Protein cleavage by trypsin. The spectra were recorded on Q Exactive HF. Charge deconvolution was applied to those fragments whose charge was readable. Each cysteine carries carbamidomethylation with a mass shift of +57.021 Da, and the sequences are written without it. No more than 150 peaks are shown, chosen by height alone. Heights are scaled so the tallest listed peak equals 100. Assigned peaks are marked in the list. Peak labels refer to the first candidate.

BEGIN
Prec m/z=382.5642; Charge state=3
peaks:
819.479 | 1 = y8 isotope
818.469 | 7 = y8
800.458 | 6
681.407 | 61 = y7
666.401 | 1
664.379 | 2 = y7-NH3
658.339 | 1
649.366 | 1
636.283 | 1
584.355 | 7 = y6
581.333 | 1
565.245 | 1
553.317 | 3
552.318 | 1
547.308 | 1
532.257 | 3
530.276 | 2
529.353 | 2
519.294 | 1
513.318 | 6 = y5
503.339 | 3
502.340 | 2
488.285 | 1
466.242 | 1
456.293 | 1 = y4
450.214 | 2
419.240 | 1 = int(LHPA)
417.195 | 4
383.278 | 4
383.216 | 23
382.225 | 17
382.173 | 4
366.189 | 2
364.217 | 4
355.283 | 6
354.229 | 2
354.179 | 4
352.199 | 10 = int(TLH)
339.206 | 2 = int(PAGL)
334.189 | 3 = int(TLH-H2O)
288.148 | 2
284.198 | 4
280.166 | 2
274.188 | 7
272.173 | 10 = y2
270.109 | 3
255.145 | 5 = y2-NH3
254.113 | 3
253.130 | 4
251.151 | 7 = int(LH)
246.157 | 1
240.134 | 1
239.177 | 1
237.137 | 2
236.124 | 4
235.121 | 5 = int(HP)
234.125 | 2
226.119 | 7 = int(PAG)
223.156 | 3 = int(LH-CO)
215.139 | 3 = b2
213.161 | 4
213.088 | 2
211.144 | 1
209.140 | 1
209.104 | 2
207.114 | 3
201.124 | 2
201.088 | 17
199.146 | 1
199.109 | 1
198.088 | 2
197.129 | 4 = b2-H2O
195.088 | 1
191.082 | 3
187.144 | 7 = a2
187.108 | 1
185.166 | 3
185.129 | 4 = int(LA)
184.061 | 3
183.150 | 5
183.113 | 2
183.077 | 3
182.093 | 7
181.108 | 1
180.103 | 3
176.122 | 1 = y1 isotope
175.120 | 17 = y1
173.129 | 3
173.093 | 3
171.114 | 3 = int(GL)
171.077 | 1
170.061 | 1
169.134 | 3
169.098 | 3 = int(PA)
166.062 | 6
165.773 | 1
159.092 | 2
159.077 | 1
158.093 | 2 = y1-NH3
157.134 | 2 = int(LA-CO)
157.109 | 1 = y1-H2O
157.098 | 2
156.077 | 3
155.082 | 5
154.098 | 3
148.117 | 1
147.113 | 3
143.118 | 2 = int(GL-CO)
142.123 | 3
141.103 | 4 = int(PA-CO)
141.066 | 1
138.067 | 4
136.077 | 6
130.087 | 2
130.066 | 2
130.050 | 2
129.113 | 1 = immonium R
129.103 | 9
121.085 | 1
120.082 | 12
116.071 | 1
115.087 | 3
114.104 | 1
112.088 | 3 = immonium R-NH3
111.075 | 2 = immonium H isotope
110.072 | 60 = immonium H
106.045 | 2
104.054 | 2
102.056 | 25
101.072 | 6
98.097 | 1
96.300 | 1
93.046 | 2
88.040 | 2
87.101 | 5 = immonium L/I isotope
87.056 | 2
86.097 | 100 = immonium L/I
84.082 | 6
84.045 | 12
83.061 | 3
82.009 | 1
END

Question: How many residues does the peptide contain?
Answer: Length: 11 residues.

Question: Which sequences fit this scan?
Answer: ITLHPAGLAPR
Probability: 0.99

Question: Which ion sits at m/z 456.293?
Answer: The ion observed at m/z 456.293 is y4. It represents the last 4 residues (LAPR), charge 1+.

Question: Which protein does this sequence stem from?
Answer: Helix-turn-helix protein (SRIMR7_06890, A0ABY3YWS8), residues 154 to 164.

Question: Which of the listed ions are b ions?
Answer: b2.